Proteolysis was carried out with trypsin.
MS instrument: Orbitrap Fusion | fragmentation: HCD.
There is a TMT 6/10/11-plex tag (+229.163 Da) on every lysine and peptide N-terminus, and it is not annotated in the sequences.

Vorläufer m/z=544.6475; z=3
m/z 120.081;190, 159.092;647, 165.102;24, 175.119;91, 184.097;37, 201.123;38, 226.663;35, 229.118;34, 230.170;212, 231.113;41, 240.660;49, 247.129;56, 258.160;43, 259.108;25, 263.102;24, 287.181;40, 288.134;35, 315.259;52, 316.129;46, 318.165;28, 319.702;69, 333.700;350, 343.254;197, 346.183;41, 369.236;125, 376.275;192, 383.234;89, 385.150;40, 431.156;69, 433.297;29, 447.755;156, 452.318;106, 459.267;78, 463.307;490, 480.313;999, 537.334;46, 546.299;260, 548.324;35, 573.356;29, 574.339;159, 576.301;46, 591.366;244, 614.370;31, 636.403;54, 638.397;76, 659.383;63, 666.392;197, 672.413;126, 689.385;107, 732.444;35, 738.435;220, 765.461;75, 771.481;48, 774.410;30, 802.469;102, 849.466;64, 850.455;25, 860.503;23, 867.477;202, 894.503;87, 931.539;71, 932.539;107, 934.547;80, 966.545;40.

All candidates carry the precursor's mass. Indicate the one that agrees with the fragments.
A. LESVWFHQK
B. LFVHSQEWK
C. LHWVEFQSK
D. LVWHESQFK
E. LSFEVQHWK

It's C: LHWVEFQSK. Counting the matched b and y ions gives 2 for A, 2 for B, 15 for C, 8 for D and 2 for E.

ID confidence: firm, 99%
Peak assignments:
376.275,y(1)+
463.307,y(2)+
591.366,y(3)+
738.435,y(4)+
867.477,y(5)+
966.545,y(6)+
343.254,b(1)+
480.313,b(2)+
240.660,b(2)++
666.392,b(3)+
333.700,b(3)++
765.461,b(4)+
383.234,b(4)++
894.503,b(5)+
447.755,b(5)++
573.356,y(3)-H2O+
574.339,y(3)-NH3+
287.181,y(3)-H2O++
849.466,y(5)-H2O+
850.455,y(5)-NH3+
315.259,a(1)+
452.318,a(2)+
638.397,a(3)+
201.123,VE-CO internal
229.118,VE internal
120.081,F immonium
159.092,W immonium
230.170,intact tag